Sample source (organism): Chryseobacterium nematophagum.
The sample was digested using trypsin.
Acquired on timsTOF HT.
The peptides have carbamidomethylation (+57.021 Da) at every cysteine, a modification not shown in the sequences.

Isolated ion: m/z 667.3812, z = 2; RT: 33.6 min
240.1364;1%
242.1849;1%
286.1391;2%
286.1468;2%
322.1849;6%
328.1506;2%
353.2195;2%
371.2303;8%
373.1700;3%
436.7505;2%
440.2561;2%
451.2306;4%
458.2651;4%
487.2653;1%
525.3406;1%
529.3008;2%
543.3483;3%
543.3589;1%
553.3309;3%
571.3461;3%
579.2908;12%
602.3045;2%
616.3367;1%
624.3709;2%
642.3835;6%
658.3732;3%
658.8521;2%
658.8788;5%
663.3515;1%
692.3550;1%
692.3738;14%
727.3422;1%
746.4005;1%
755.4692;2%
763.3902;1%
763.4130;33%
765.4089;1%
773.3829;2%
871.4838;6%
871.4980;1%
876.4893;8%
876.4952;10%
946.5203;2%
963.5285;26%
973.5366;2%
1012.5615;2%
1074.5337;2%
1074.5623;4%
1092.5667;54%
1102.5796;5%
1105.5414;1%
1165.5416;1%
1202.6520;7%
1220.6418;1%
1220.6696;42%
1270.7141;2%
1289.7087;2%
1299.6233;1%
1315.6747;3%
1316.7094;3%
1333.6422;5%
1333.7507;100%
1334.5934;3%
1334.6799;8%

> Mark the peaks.
242.1849: b2
322.1849: y2
353.2195: b3-H2O
371.2303: b3
440.2561: b4-H2O
451.2306: y3
458.2651: b4
543.3483: a5
553.3309: b5-H2O
571.3461: b5
579.2908: y4
624.3709: b6-H2O
642.3835: b6
658.3732: p-H2O^2
658.8788: p-H2O^2+i
692.3738: y5
755.4692: b7
763.4130: y6
876.4952: y7
963.5285: y8
1012.5615: b9
1074.5623: y9-H2O
1092.5667: y9
1202.6520: y10-H2O
1220.6696: y10
1333.7507: p

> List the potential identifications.
1. IKESIALQEFR (confidence 99%)

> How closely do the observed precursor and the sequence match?
A theoretical m/z of 667.3774 puts the error at +5.8 ppm.

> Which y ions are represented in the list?
y2, y3, y4, y5, y6, y7, y8, y9 and y10.